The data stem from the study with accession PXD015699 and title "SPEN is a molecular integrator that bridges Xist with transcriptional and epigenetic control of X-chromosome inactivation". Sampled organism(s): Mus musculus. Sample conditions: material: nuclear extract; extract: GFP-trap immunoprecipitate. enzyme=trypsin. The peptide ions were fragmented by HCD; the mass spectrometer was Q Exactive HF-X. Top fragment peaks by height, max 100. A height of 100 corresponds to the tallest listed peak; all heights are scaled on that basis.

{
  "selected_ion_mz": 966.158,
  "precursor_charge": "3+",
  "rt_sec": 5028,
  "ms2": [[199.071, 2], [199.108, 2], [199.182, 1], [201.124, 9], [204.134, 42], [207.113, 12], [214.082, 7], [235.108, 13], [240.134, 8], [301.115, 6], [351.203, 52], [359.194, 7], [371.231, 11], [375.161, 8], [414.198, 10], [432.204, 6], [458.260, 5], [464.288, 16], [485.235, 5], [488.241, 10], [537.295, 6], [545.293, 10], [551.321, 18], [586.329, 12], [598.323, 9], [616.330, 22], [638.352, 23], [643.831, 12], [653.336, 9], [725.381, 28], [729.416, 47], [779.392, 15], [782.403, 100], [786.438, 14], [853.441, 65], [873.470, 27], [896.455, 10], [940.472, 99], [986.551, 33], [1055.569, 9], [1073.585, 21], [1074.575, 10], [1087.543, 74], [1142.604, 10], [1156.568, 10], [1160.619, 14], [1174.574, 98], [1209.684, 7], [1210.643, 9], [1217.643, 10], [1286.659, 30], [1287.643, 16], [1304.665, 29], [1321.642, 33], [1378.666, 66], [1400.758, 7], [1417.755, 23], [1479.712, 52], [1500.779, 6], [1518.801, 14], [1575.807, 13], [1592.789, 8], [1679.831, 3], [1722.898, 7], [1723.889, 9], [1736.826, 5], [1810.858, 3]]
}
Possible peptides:
1) KIESSALGSLSSGSLTGFSFSAGSSSLFGK (high, 99%)
Formula: C127H202N32O45 | Calculated mass: 2895.4502 Da | Share of listed intensity explained: 90% | Cleavages seen: 26 of 29 | From protein: Nuclear pore complex protein Nup50 (Nup50, Q9JIH2) | Protein positions: 274-303 | Taxon: Mus musculus | Precursor neutral mass: 2895.452 Da | Residues the ladder does not order: K1-E3, G29-K30
Fragment annotation: int SL = 201.124, y2 = 204.134, int FS-28 = 207.113, int FS = 235.108, y3 = 351.203, int SSAL = 359.194, b3 = 371.231, b4 = 458.260, y4 = 464.288, b11^2+ = 537.295, b5 = 545.293, y5 = 551.321, b6-18 = 598.323, b6 = 616.330, y6 = 638.352, b14-18^2+ = 643.831, y7 = 725.381, b7 = 729.416, y8 = 782.403, b8 = 786.438, y9 = 853.441, b9 = 873.470, b19-18^2+ = 896.455, y10 = 940.472, b10 = 986.551, b11-18 = 1055.569, b11 = 1073.585, y11 = 1087.543, b12-18 = 1142.604, y12-18 = 1156.568, b12 = 1160.619, y12 = 1174.574, b13 = 1217.643, b14-18 = 1286.659, b14-17 = 1287.643, b14 = 1304.665, y13 = 1321.642, y14 = 1378.666, b15 = 1417.755, y15 = 1479.712, b16-18 = 1500.779, b16 = 1518.801, b17 = 1575.807, y16 = 1592.789, y17 = 1679.831, b18 = 1722.898, b18 isotope = 1723.889